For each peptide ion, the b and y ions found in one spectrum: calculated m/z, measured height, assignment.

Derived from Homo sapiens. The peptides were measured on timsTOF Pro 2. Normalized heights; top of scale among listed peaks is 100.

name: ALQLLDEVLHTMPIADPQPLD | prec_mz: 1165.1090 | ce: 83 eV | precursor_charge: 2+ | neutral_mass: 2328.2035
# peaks
247.129  43 y2
313.187  47 b3
344.182  80 y3
426.271  100 b4
539.355  24 b5
569.293  94 y5
684.320  34 y6
755.357  43 y7
783.425  22 b7
882.493  29 b8
965.494  38 y9
1132.636  6 b10
1197.582  12 y11
1233.684  31 b11
1364.724  32 b12
1574.861  8 b14
1645.898  19 b15
1760.925  18 b16
1903.947  12 y17
1986.036  6 b18

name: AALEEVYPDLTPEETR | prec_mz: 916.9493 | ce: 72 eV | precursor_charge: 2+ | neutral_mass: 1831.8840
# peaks
175.119  6 y1
256.166  51 b3
276.167  6 y2
385.208  36 b4
405.209  54 y3
514.251  35 b5
534.252  20 y4
613.319  44 b6
631.305  26 y5
732.352  27 y6
776.383  41 b7
845.436  52 y7
873.435  31 b8
960.463  25 y8
1057.516  100 y9
1220.579  24 y10
1319.648  32 y11
1428.689  27 b13
1448.690  6 y12
1577.733  28 y13

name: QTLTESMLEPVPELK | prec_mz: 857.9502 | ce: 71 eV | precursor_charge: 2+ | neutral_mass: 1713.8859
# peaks
230.114  44 b2
260.197  45 y2
389.239  48 y3
486.292  100 y4
573.288  47 b5
585.361  33 y5
682.413  39 y6
811.456  29 y7
924.540  63 y8
1033.487  24 b9
1055.581  37 y9
1142.613  15 y10
1271.655  47 y11
1372.703  43 y12
1455.704  6 b13
1485.787  30 y13

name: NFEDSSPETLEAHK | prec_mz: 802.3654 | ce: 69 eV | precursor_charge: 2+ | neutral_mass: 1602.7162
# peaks
262.119  53 b2
284.172  62 y2
355.209  51 y3
391.161  42 b3
484.251  45 y4
506.188  46 b4
593.220  48 b5
597.336  45 y5
680.252  29 b6
698.383  38 y6
827.426  32 y7
924.479  46 y8
1011.511  74 y9
1098.543  28 y10
1213.570  100 y11
1342.612  57 y12
1457.618  32 b13
1489.681  32 y13

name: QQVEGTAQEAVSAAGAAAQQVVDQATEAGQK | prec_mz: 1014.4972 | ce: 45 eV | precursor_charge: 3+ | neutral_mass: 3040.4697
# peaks
147.113  100 y1
257.124  53 b2
332.193  23 y3
356.193  19 b3
403.230  37 y4
485.235  27 b4
532.273  25 y5
542.257  25 b5
633.320  32 y6
643.305  25 b6
701.352  22 y13(2+)
704.357  56 y7
714.342  18 b7
832.416  24 y8
842.400  15 b8
947.443  62 y9
971.443  18 b9
1042.480  36 b10
1046.511  23 y10
1141.548  18 b11
1145.580  20 y11
1228.580  4 b12
1273.638  24 y12
1370.655  14 b14
1401.697  12 y13
1427.676  21 b15
1472.734  14 y14
1543.771  8 y15
1569.750  13 b17
1614.808  7 y16
1640.787  10 b18
1671.830  14 y17
1742.867  3 y18
1768.846  16 b19
1813.904  12 y19
1900.936  14 y20

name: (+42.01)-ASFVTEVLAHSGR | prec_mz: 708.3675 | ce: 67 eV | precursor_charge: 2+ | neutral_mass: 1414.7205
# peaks
175.119  9 y1
201.087  30 b2
232.140  24 y2
319.172  22 y3
348.155  41 b3
447.224  20 b4
456.231  21 y4
527.268  33 y5
548.271  10 b5
640.353  33 y6
677.314  9 b6
739.421  28 y7
776.383  6 b7
868.464  37 y8
960.504  6 b9
969.511  100 y9
1068.580  28 y10
1215.648  10 y11
1302.680  3 y12

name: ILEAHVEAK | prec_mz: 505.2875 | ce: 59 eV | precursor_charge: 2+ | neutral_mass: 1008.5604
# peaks
218.150  89 y2
227.175  51 b2
347.193  29 y3
427.255  75 b4
446.261  100 y4
564.314  82 b5
654.357  28 y6
663.382  48 b6
783.400  58 y7

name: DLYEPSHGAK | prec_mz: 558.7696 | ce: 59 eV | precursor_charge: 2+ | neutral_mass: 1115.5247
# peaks
218.150  13 y2
229.118  48 b2
275.171  40 y3
392.182  18 b3
412.230  72 y4
499.262  21 y5
596.315  100 y6
725.358  22 y7
888.421  33 y8
899.389  8 b8

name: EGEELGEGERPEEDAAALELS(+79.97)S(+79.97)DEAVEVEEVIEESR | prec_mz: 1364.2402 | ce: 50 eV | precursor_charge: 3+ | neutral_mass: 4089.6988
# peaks
175.119  49 y1
262.151  46 y2
316.114  33 b3
391.194  38 y3
445.157  51 b4
520.236  57 y4
558.241  23 b5
615.262  27 b6
633.320  83 y5
732.389  73 y6
744.305  19 b7
778.821  34 b14(2+)
814.340  12 b15(2+)
849.858  33 b16(2+)
861.431  74 y7
885.377  44 b17(2+)
930.369  26 b9
941.919  32 b18(2+)
990.474  61 y8
1006.440  6 b19(2+)
1086.470  32 b10
1089.542  29 y9
1183.523  11 b11
1218.585  100 y10
1312.565  32 b12
1317.653  21 y11
1325.556  33 y23(2+)
1387.534  32 b25(2+)
1388.690  30 y12
1441.608  19 b13
1517.733  26 y13
1556.635  5 b14
1581.176  19 y27(2+)
1627.672  6 b15
1632.760  21 y14
1698.709  22 b16
1769.746  29 b17
1799.758  5 y15
1882.830  36 b18
1952.825  27 y34(2+)
1966.757  18 y16

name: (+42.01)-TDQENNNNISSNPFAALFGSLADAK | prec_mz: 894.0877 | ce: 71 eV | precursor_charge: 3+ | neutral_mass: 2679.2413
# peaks
259.092  50 b2
333.177  49 y3
387.151  71 b3
404.214  61 y4
516.194  46 b4
517.298  41 y5
630.237  33 b5
661.352  70 y7
744.279  60 b6
808.420  60 y8
921.504  87 y9
972.365  41 b8
992.541  59 y10
1085.449  45 b9
1421.742  100 y14
1595.806  26 y16

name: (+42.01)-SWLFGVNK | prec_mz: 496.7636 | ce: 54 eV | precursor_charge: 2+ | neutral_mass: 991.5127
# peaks
261.156  100 y2
316.129  20 b2
360.224  34 y3
417.246  79 y4
564.314  34 y5
677.398  35 y6
863.477  16 y7

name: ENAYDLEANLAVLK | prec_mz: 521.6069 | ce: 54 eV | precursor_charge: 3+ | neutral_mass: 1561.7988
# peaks
244.093  58 b2
260.197  91 y2
315.130  64 b3
359.265  58 y3
430.302  100 y4
543.386  50 y5
593.220  94 b5
657.429  43 y6
706.304  7 b6
728.466  52 y7
857.509  32 y8
970.593  26 y9
1133.511  30 b10